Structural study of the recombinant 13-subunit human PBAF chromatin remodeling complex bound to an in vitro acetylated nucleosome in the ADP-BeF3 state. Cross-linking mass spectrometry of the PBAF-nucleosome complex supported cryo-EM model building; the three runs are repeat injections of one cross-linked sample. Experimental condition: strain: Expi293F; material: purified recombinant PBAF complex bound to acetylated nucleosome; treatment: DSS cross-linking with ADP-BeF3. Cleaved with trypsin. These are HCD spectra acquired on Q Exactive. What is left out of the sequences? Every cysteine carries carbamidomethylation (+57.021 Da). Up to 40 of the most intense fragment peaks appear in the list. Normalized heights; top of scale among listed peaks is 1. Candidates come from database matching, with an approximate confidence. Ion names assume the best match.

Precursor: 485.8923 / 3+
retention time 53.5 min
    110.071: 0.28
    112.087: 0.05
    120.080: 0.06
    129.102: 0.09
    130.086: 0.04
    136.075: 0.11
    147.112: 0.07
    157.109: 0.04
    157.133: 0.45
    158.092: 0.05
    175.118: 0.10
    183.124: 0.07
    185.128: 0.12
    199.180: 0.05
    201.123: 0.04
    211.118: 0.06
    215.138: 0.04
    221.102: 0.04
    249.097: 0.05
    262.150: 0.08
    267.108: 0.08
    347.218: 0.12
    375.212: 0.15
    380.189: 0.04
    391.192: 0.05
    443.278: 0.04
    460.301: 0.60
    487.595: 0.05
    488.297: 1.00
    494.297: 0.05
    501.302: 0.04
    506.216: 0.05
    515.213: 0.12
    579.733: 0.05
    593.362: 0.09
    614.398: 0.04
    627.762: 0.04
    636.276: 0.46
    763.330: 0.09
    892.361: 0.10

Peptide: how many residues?
12 residues in total.

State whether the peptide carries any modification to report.
No modifications to list.

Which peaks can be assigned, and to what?
110.071: immonium H
112.087: immonium R-NH3
157.109: y1-H2O
157.133: a2
158.092: y1-NH3
175.118: y1
185.128: b2
262.150: y2
380.189: internal-LEH
391.192: y3
506.216: y4
515.213: y8 2+
579.733: y9 2+
627.762: y10-NH3 2+
636.276: y10 2+
892.361: y7

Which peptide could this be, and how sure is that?
AILEHEEQDESR, secure

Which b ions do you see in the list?
b2.